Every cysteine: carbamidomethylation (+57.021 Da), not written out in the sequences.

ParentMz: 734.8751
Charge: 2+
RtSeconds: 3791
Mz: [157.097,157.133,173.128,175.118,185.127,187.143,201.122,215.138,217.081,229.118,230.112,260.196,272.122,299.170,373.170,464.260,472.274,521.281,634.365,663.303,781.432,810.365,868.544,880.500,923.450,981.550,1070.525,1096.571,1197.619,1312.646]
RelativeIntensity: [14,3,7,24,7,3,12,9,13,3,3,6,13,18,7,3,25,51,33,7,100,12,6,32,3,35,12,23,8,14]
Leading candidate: GVDTDTVFLGAAFR
How sure: high, 99%
Mods: none
Precursor error: -0.1 ppm
Matched intensity: 77%
Fragment ions: 157.097 (b2) | 173.128 (TV-CO internal) | 175.118 (y1) | 201.122 (TV internal) | 217.081 (DT internal) | 272.122 (b3) | 373.170 (b4) | 464.260 (y4) | 521.281 (y5) | 634.365 (y6) | 781.432 (y7) | 880.500 (y8) | 981.550 (y9) | 1096.571 (y10) | 1197.619 (y11) | 1312.646 (y12)

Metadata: Enzyme: trypsin. MS/MS acquired on Q Exactive.